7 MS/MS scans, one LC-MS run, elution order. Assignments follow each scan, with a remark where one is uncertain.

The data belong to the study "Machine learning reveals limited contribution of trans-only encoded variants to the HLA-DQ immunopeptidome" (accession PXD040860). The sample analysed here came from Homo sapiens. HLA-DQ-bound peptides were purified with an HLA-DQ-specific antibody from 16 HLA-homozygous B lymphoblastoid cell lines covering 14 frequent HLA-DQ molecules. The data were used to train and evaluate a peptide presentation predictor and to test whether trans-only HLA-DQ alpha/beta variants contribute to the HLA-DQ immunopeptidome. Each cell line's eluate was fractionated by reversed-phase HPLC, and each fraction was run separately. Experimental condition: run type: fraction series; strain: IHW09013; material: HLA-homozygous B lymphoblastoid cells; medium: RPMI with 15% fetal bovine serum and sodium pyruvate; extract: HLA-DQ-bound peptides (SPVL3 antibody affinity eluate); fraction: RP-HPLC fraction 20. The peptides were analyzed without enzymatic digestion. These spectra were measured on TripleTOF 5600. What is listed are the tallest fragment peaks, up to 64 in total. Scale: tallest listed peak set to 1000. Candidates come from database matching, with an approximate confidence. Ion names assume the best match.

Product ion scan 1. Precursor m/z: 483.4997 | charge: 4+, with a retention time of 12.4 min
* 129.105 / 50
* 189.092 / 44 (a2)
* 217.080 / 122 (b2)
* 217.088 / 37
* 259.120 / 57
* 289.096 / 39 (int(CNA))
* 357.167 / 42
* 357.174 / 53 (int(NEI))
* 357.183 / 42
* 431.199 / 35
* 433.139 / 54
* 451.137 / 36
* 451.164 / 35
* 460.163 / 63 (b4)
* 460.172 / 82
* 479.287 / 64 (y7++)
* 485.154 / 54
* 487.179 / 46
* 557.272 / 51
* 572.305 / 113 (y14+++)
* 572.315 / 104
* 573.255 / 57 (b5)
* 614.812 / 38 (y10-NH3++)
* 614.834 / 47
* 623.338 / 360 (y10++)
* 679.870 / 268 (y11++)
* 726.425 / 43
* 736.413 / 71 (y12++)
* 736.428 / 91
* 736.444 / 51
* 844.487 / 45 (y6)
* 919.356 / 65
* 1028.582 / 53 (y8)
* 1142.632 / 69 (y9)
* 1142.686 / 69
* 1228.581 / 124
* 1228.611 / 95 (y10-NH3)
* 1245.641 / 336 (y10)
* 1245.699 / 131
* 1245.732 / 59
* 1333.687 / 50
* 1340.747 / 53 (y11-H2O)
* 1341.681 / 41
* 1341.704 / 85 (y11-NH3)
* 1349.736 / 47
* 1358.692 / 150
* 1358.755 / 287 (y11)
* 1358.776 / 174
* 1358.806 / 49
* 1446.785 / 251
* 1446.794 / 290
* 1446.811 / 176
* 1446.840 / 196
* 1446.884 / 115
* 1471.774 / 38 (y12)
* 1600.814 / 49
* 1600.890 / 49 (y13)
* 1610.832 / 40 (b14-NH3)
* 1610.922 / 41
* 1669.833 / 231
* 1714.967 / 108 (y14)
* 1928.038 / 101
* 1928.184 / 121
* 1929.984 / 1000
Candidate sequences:
1. SENEIICNALQRQKER [secure]
Bonds covered: 9 of 15

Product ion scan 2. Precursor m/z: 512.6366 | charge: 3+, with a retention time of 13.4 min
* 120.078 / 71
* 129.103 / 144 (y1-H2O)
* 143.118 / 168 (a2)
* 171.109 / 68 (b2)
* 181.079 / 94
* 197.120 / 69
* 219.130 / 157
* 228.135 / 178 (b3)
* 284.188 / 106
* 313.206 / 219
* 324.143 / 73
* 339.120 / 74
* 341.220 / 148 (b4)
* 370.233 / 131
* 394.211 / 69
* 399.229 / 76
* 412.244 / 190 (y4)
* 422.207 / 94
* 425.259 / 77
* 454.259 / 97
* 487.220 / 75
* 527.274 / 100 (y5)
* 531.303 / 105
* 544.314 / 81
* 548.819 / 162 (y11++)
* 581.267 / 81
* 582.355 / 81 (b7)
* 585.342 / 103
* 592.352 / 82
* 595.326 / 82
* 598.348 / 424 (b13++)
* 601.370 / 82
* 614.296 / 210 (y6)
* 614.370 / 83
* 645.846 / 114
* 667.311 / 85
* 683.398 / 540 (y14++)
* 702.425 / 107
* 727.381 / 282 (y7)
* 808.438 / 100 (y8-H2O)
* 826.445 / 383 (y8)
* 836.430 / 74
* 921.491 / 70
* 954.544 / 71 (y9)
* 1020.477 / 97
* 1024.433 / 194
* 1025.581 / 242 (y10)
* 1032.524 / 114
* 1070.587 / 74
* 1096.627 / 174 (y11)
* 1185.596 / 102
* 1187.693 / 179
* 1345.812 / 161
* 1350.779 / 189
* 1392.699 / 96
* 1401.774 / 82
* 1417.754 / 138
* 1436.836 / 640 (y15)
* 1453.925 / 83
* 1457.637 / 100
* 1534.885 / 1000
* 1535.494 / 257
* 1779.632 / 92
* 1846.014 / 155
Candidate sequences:
1. VAGLVAAKVLSDAGHK [secure]
Bonds covered: 13 of 15

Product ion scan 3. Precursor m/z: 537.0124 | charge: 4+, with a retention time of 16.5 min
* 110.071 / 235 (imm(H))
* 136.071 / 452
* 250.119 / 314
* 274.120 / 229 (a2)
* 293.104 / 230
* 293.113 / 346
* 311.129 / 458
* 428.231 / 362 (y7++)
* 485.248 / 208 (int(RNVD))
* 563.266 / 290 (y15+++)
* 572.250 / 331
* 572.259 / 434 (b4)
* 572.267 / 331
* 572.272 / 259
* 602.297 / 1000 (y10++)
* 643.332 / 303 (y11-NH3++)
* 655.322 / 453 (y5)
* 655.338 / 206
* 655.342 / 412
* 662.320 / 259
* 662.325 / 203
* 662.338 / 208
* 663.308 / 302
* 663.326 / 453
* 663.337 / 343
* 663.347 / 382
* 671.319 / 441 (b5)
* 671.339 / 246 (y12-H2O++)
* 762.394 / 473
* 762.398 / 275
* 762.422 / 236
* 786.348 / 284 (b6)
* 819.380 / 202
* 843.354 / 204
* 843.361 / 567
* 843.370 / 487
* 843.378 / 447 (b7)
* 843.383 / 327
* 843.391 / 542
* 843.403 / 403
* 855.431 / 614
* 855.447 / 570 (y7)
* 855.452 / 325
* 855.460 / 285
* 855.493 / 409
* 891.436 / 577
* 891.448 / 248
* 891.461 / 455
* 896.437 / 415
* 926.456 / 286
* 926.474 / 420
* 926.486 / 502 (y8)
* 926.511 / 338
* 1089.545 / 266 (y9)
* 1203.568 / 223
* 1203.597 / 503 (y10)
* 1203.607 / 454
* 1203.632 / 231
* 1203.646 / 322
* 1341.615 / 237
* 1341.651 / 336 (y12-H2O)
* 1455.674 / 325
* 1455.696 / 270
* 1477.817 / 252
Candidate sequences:
1. DWRNVDGVNYASITRNQH [secure]
Bonds covered: 10 of 17

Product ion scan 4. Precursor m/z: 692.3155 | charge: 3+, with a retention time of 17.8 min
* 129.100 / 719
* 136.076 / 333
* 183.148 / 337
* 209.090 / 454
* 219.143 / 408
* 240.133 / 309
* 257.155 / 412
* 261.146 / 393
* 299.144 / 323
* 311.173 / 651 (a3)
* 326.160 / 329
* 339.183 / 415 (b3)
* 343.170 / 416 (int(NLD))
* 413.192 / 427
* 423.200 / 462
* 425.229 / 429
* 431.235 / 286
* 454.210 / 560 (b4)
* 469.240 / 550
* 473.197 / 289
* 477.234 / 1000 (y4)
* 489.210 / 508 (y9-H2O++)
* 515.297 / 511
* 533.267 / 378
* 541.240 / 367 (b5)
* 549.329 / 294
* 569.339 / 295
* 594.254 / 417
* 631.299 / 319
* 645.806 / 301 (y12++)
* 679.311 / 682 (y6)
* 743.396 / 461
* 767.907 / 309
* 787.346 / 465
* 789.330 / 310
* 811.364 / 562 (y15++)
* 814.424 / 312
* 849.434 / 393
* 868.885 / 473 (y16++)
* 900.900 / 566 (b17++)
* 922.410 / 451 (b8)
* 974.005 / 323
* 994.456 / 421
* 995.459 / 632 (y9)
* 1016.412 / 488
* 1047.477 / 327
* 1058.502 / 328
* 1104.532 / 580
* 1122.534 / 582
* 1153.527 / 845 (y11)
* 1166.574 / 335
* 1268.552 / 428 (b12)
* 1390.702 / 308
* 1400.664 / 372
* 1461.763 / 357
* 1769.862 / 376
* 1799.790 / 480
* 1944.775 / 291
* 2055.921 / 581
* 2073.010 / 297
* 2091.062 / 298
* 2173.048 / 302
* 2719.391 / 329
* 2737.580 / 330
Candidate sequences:
1. [Gln->pyro-Glu]-QNLDSMLHGTGMKSDSDQK [secure]
Bonds covered: 10 of 18

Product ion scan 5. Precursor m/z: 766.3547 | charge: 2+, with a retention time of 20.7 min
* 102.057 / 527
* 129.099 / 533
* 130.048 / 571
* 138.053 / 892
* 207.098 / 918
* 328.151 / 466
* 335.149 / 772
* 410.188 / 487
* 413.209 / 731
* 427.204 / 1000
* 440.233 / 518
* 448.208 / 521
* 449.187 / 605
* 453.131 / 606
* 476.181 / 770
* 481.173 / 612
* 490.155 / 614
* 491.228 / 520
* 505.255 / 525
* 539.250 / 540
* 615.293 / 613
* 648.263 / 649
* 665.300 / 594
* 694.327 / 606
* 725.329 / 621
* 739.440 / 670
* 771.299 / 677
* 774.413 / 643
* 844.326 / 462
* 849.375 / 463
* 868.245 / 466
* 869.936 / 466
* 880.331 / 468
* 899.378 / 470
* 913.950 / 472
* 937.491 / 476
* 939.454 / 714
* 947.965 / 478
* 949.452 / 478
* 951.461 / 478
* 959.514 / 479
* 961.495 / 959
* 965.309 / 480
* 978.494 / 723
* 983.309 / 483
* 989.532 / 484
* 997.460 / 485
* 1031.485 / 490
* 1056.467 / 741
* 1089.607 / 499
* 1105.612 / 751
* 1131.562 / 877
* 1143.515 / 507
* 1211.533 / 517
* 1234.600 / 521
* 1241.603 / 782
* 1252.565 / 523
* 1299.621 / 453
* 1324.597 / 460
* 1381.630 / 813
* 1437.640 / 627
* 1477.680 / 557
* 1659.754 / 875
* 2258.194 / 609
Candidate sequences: unidentified

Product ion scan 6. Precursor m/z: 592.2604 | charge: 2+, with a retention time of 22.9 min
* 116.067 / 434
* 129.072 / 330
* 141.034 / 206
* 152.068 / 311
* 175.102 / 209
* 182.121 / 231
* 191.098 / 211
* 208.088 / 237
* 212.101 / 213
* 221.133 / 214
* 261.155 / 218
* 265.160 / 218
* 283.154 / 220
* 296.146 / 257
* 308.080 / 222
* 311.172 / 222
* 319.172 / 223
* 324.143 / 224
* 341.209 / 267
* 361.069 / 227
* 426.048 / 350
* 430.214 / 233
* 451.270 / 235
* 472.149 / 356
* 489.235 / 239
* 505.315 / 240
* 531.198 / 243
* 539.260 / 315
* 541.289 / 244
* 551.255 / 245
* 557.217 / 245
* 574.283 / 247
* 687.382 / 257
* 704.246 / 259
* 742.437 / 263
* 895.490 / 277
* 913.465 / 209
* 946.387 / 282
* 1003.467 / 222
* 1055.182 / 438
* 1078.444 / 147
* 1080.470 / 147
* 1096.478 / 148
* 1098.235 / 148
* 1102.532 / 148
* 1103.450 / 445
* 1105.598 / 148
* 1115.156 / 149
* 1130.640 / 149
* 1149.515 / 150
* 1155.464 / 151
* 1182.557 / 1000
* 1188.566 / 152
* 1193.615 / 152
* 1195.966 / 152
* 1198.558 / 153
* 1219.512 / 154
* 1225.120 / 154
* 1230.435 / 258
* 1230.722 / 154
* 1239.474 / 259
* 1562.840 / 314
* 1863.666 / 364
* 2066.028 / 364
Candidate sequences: none found

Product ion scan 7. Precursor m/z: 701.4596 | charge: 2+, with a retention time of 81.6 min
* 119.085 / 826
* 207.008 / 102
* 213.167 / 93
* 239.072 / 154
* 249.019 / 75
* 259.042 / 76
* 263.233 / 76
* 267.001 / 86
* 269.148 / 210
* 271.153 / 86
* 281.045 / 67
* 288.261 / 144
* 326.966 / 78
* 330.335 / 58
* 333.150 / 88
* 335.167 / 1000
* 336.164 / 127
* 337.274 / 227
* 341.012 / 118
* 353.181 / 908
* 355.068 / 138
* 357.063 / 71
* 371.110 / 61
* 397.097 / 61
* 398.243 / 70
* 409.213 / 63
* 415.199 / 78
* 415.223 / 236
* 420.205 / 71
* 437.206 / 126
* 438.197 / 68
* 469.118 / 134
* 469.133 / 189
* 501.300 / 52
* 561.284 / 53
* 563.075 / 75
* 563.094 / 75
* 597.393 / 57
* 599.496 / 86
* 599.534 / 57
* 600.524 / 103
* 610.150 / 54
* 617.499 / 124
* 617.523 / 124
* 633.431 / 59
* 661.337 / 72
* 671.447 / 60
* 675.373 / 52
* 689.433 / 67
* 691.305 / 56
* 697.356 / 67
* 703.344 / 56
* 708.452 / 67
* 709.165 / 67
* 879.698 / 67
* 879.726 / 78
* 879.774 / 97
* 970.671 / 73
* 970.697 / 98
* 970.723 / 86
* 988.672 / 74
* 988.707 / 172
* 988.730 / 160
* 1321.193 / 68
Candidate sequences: no reliable match